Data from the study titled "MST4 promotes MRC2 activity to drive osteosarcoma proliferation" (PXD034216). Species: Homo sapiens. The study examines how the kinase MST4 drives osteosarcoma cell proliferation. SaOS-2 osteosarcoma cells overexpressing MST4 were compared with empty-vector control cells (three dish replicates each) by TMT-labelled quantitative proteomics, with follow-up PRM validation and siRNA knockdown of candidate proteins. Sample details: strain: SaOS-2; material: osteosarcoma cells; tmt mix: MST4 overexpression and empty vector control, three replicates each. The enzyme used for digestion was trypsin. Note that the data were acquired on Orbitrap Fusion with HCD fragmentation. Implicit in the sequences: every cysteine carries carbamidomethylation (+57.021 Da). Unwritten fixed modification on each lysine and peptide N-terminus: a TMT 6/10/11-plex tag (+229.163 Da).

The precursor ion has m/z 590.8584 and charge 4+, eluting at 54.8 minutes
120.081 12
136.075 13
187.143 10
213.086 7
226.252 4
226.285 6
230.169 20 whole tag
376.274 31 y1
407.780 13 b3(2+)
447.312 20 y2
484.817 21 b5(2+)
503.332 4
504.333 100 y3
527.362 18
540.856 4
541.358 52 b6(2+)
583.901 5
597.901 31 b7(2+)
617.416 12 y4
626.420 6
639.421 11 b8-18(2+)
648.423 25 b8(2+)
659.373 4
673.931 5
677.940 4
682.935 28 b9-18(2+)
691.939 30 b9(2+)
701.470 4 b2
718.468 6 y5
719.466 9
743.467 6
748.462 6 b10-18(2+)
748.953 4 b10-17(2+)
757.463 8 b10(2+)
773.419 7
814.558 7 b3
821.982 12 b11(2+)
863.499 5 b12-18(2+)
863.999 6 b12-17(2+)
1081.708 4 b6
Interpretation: NKLPGLITSMETIGAK (0.99)
PTMs: only the fixed ones | Chemical formula: C97[13C]12H189N22[15N]3O29S | Mass error: -3.1 ppm | Share of listed intensity explained: 79% | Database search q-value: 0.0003 | Source protein: Exocyst complex component 7 (EXOC7, Q9UPT5) | Location: 459-474 | Species: Homo sapiens